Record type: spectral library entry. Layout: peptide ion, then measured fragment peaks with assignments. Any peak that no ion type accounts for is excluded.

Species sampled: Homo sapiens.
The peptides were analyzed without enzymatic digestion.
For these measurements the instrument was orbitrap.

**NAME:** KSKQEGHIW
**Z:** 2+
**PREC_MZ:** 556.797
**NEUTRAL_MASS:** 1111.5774
* 84.082 (43) [K-NH3 immonium]
* 86.098 (25) [L/I immonium]
* 101.108 (4) [a1]
* 110.072 (7) [H immonium]
* 159.092 (7) [W immonium]
* 195.089 (4) [GH internal]
* 205.097 (22) [y1]
* 216.135 (6) [b2]
* 308.172 (3) [GHI internal]
* 318.183 (19) [y2]
* 324.130 (3) [EGH internal]
* 344.232 (3) [b3]
* 389.206 (3) [b7-H2O²⁺]
* 445.746 (6) [b8-H2O²⁺]
* 446.241 (12) [b8-NH3²⁺]
* 512.262 (5) [y4]
* 769.366 (4) [y6]
* 777.400 (5) [b7-H2O]
* 778.392 (23) [b7-NH3]
* 795.413 (92) [b7]
* 897.457 (13) [y7]
* 908.492 (100) [b8]
* 984.497 (25) [y8]
* 1112.588 (100) [parent]
Estimated confidence: near certain

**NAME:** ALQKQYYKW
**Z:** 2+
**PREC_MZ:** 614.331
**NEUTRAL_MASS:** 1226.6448
* 86.097 (56) [L/I immonium]
* 101.072 (48) [Q immonium]
* 136.076 (33) [Y immonium]
* 157.134 (100) [a2]
* 159.092 (23) [W immonium]
* 185.129 (39) [b2]
* 205.098 (28) [y1]
* 257.161 (12) [QK internal]
* 292.130 (9) [QY internal]
* 292.166 (24) [YK internal]
* 313.188 (14) [b3]
* 333.193 (43) [y2]
* 420.225 (10) [KQY internal]
* 455.195 (10) [QYY internal]
* 551.330 (9) [b5-H2O]
* 569.342 (21) [b5]
* 583.290 (26) [KQYY internal]
* 659.319 (13) [y4]
* 732.407 (34) [b6]
* 787.375 (9) [y5]
* 878.445 (10) [b7-NH3]
* 895.464 (35) [b7]
* 915.475 (34) [y6]
* 1026.505 (42) [y7-NH3]
* 1043.530 (16) [y7]
* 1156.610 (12) [y8]
Estimated confidence: near certain

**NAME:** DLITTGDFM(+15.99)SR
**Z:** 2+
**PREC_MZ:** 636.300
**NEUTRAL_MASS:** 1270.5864
* 120.081 (9) [F immonium]
* 175.121 (4) [y1]
* 185.092 (5) [TT-H2O internal]
* 187.144 (7) [IT-CO internal]
* 197.129 (4) [IT-H2O internal]
* 201.124 (67) [a2]
* 203.104 (3) [TT internal]
* 215.139 (11) [IT internal]
* 229.119 (76) [b2]
* 262.151 (4) [y2]
* 342.204 (13) [b3]
* 425.241 (7) [b4-H2O]
* 443.247 (6) [b4]
* 492.257 (15) [y4-CH4SO]
* 556.255 (17) [y4]
* 607.285 (3) [y5-CH4SO]
* 664.305 (27) [y6-CH4SO]
* 671.280 (6) [y5]
* 728.304 (43) [y6]
* 765.354 (33) [y7-CH4SO]
* 829.353 (53) [y7]
* 866.403 (83) [y8-CH4SO]
* 912.385 (5) [y8-H2O]
* 930.399 (100) [y8]
* 979.484 (15) [y9-CH4SO]
* 1043.483 (15) [y9]
Estimated confidence: near certain